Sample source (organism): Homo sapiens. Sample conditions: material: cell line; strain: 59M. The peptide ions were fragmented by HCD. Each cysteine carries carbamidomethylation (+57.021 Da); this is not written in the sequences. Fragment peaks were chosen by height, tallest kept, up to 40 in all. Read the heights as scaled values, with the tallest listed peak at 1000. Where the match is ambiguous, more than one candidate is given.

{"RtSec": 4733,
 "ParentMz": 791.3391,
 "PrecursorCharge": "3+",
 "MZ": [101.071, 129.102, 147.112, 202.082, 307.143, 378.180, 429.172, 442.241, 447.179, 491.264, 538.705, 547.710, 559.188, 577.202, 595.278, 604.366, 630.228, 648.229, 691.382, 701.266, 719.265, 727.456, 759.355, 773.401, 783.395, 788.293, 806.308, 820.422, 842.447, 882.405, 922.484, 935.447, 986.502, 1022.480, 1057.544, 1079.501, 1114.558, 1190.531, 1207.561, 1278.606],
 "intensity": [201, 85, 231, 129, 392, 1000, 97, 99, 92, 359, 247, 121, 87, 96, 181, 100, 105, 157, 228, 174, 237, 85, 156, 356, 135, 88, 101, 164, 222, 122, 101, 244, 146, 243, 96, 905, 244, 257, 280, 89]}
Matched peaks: {"y1+": 147.112, "y2+": 307.143, "y3+": 378.180, "y4+": 491.264, "y6+": 691.382, "y7+": 820.422, "y8+": 935.447, "y9+": 1022.480, "y10+": 1079.501, "y11+": 1207.561, "y12+": 1278.606, "b3+": 202.082, "b6+": 577.202, "b9+": 806.308, "y1-H2O+": 129.102, "y11-NH3+": 1190.531, "y11-H2O++": 595.278, "b6-H2O+": 559.188, "b7-H2O+": 630.228, "b8-H2O+": 701.266, "b9-H2O+": 788.293, "Q immonium": 101.071}
Top hit: GGSCSQAASSNSAQGSDESLIACK (99%)
Formula: C90H150N30O41S2 | Mass error: -2.6 ppm | Observed mass: 2370.995 Da | Residues the ladder does not order: G1-S3, C4-Q6, A7-S9, S10-S12, S19-L20